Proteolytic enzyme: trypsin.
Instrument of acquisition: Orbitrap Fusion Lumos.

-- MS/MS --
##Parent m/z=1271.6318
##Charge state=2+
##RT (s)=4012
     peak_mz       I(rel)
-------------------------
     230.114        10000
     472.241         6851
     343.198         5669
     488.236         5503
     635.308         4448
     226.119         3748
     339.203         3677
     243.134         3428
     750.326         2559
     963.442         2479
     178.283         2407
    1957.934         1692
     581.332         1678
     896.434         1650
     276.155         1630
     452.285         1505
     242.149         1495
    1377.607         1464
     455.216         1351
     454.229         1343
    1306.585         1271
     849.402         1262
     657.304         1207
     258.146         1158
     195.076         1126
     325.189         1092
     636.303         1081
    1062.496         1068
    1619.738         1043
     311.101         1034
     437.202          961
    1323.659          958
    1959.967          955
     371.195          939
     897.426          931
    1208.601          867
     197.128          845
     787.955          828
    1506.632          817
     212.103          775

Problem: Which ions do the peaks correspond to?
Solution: 212.103 is b2-H2O, 226.119 is internal PQ, 230.114 is b2, 242.149 is internal QL, 243.134 is internal LE, 258.146 is y2-H2O, 276.155 is y2, 325.189 is b3-H2O, 339.203 is internal IPQ, 343.198 is b3, 371.195 is internal QLE, 452.285 is internal IPQL, 454.229 is b4-H2O, 455.216 is b4-NH3, 472.241 is b4, 488.236 is y4, 581.332 is internal PQLLE, 635.308 is y5, 750.326 is y6, 849.402 is y7, 963.442 is y8, 1062.496 is y9, 1306.585 is y11, 1377.607 is y12, 1506.632 is y13, 1619.738 is y14, 1957.934 is y17

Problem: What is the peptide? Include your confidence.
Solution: TQLEIPQLLEAEDVNVDFPDEK, probability 99%

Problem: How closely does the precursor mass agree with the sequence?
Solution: The theoretical m/z is 1271.6316, which gives an error of +0.2 ppm.